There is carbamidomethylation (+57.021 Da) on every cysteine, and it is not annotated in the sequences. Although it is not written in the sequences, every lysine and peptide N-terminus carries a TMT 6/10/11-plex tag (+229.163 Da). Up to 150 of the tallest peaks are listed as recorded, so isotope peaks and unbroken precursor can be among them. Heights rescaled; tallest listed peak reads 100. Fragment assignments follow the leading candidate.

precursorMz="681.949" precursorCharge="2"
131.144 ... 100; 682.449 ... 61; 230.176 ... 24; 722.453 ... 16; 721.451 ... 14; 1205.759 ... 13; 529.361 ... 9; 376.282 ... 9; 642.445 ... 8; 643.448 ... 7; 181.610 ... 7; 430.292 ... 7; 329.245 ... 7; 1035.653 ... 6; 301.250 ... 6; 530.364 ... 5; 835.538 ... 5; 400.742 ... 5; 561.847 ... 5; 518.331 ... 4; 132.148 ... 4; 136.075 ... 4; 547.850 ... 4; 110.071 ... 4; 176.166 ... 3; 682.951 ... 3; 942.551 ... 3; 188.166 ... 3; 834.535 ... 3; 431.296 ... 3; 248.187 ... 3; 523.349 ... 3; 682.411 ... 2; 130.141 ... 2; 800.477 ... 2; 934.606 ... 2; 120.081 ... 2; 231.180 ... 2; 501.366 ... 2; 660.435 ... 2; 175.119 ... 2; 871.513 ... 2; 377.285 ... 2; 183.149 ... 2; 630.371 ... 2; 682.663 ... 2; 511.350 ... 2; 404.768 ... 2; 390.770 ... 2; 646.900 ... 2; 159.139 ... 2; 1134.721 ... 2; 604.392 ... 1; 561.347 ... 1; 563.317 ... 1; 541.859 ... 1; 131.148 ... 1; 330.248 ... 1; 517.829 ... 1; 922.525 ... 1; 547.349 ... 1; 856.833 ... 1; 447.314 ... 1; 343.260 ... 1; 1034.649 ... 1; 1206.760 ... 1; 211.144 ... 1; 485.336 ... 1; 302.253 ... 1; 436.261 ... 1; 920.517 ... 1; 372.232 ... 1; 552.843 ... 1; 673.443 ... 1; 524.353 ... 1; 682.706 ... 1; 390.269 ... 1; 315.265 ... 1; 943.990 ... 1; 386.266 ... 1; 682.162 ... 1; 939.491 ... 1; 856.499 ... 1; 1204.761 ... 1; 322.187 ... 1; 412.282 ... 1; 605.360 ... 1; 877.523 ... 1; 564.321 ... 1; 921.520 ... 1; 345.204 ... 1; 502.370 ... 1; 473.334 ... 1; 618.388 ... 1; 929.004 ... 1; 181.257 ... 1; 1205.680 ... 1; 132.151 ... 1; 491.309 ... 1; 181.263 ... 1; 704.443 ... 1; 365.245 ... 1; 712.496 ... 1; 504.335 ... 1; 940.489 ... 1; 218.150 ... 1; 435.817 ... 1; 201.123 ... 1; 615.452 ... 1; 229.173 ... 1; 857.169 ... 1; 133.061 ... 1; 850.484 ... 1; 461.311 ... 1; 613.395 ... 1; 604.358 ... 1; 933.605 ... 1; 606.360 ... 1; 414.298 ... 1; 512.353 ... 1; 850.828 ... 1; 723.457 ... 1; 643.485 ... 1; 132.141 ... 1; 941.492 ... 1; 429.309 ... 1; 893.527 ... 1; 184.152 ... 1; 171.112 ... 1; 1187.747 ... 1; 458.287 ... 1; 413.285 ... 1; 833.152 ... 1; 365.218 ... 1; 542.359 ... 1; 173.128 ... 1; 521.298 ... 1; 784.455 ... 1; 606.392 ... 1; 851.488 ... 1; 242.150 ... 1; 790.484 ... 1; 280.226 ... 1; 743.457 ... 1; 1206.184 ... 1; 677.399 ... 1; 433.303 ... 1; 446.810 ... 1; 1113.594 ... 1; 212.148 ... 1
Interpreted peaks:
- 376.282: y(1) +K
- 523.349: y(2) +F
- 721.451: y(4) +PT
- 834.535: y(5) +L
- 933.605: y(6) +V
- 1034.649: y(7) +T
- 517.829: y(7)²⁺
- 329.245: b(1) +V
- 430.292: b(2) +T
- 529.361: b(3) +V
- 642.445: b(4) +L
- 606.392: y(3)-H2O
- 412.282: b(2)-H2O
- 511.350: b(3)-H2O
- 301.250: a(1)
- 501.366: a(3)
- 673.443: precursor-NH3²⁺
- 120.081: imm(F)
- 130.141: reporter ion
- 131.144: reporter ion
- 131.148: reporter ion
- 132.148: reporter ion iso1
- 302.253: a(1) iso1
- 330.248: b(1) iso1
- 377.285: y(1) iso1
- 413.285: b(2)-H2O iso1
- 431.296: b(2) iso1
- 502.370: a(3) iso1
- 512.353: b(3)-H2O iso1
- 524.353: y(2) iso1
- 530.364: b(3) iso1
Candidates, best first:
1) VTVLPTFK (almost certain, 99%)
Modifications: only the fixed ones
Molecular formula: C60[13C]8H113N11[15N]2O15
Intensity explained: 42%
From protein: Maltose/maltodextrin-binding periplasmic protein (malE, P0AEY0)
Residues: 270-277
Cleavage: one end was not made by the enzyme

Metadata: This one is from Escherichia coli. The peptides come from proteins digested with trypsin. Spectra were recorded on Orbitrap Fusion using HCD fragmentation.